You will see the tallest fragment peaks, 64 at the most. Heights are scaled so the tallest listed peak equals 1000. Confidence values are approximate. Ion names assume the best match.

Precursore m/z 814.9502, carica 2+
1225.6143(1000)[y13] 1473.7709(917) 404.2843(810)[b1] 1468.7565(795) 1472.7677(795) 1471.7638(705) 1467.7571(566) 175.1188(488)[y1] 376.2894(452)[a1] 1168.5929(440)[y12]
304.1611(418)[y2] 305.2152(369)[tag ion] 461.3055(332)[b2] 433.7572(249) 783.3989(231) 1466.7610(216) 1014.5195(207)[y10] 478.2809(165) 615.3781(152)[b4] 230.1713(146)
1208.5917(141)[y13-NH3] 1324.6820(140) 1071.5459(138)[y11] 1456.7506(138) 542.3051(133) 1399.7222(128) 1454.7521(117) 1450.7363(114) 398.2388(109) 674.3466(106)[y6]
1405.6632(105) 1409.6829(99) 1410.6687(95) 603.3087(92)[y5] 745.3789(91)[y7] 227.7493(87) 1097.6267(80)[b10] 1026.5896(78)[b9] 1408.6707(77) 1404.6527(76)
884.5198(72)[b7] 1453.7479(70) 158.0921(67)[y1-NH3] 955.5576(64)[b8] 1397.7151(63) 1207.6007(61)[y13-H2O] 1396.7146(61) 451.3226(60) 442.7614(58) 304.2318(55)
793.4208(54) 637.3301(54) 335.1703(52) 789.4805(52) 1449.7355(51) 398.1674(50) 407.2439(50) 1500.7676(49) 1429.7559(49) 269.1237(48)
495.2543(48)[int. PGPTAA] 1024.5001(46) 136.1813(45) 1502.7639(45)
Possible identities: {"(+304.21)-VGPGPTAAAAVEER": 0.99}
Chemical formula: C64[13C]7H118N18[15N]2O23
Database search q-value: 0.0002
From protein: Cytoskeleton-associated protein 2-like (CKAP2L, Q8IYA6)
Position in protein: 2-15
Species: Homo sapiens
Order not shown by the fragments: P5-A7, V11-E12

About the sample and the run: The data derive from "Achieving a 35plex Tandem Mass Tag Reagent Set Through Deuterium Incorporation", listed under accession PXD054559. The analysed material came from Homo sapiens. Conditions of this sample: material: cells. Protease: trypsin. The method of fragmentation was HCD.